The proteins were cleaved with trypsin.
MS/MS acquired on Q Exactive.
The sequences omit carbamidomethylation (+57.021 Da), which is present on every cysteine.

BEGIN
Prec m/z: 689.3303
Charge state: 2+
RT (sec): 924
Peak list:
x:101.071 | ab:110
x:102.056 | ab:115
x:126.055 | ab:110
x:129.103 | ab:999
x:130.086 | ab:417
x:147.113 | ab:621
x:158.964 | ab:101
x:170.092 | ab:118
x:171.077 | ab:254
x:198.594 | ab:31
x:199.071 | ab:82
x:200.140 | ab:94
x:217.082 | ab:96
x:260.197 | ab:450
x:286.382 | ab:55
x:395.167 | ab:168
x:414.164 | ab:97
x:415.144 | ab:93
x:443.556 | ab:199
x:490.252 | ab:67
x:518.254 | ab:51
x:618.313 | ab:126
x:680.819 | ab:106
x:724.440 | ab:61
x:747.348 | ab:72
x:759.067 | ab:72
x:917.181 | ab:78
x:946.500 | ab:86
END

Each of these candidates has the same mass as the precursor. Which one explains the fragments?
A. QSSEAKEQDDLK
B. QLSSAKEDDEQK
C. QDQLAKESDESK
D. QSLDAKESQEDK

Final answer: A, QSSEAKEQDDLK. b and y ions matched: 6 for A, 1 for B, 1 for C and 1 for D.

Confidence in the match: very high
What each peak is: y1-H2O = 129.103, y1 = 147.113, y2 = 260.197, y1-NH3 = 130.086, y5 = 618.313, E immonium = 102.056, a1 = 101.071, parent-NH3++ = 680.819, b4-H2O = 414.164, internal SE = 217.082, internal AK = 200.140, b4-NH3 = 415.144, y8 = 946.500, b2-NH3 = 199.071, y6 = 747.348, y4 = 490.252